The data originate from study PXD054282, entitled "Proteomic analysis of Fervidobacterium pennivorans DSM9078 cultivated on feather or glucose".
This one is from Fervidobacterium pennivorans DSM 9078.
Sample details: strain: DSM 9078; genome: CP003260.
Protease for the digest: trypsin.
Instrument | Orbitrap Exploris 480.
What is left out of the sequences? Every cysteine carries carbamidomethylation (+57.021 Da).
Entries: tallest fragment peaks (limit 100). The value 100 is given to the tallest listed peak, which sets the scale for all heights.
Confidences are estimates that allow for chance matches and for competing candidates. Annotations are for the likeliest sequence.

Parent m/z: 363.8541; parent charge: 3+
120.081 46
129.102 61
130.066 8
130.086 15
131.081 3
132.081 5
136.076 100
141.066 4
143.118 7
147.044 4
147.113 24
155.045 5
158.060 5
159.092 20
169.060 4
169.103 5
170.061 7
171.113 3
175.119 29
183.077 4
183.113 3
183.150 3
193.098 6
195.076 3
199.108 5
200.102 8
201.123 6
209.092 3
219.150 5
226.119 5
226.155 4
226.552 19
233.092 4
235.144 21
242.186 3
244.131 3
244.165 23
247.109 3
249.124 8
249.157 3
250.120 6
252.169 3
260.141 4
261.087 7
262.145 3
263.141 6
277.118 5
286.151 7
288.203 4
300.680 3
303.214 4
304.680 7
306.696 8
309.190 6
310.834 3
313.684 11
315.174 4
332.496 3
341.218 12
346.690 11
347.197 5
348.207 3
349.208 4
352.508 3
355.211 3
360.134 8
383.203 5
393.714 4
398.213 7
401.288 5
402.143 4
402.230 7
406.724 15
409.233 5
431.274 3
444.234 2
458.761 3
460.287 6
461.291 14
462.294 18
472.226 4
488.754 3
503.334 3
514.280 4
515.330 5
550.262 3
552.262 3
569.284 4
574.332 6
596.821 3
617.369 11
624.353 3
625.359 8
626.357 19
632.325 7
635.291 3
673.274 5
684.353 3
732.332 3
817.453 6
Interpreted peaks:
y1-H2O 129.10
y1-NH3 130.09
imm. Y 136.08
y1 147.11
imm. W 159.09
y3^2+ 171.11
y2-H2O 226.16
y2 244.17
a2 250.12
b2-NH3 261.09
y5-H2O^2+ 304.68
y5^2+ 313.68
y3 341.22
int. REP 383.20
y6-NH3^2+ 398.21
y6^2+ 406.72
b7^2+ 472.23
int. WREP 569.28
y5 626.36
int. YWRE 635.29
Shortlist:
1. NYWREPPK 98%
PTMs: none
Formula: C51H72N14O13
Precursor mass error: +0.1 ppm
Intensity explained: 42%
Cleavages seen: 5 of 7
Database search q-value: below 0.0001
From protein: ABC-type dipeptide transport system, periplasmic component (Ferpe_0761, H9UBI5)
Residues: 276-283
Taxon: Fervidobacterium pennivorans
Observed mass: 1088.540 Da
Residues whose order the peaks leave open: N1-Y2, R4-E5